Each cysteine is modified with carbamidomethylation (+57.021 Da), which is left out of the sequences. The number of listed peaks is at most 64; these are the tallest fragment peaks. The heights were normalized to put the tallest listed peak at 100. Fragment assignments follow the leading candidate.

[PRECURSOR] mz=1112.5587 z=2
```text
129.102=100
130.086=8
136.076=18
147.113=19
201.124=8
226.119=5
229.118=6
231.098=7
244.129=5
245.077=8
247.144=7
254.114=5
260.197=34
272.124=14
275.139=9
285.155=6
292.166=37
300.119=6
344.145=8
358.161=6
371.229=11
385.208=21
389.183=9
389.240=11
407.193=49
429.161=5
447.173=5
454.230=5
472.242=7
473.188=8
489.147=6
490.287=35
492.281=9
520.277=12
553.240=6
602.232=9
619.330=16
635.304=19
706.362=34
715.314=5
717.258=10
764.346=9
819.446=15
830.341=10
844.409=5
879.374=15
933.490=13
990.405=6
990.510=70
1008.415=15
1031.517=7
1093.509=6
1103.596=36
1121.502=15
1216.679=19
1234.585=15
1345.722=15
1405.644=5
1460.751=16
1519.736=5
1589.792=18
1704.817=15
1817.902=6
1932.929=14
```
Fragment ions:
y1-18	129.102
y1-17	130.086
y1	147.113
y10-17	990.510
y20-18^2+	1031.517
b15	1589.792
b16	1704.817
Call: [Carbamyl]-TFDIDANGILNVTATDKSTGK (0.60)
Precursor neutral mass: 2223.103 Da

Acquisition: Sample organism: Homo sapiens. Conditions of this sample: clinical group: histologically normal; time: fetal; material: liver; extract: basic reversed-phase peptide fractionation; method: basic reversed-phase fractionation, LTQ Orbitrap Elite; fraction: 30. Ion dissociation was performed by HCD.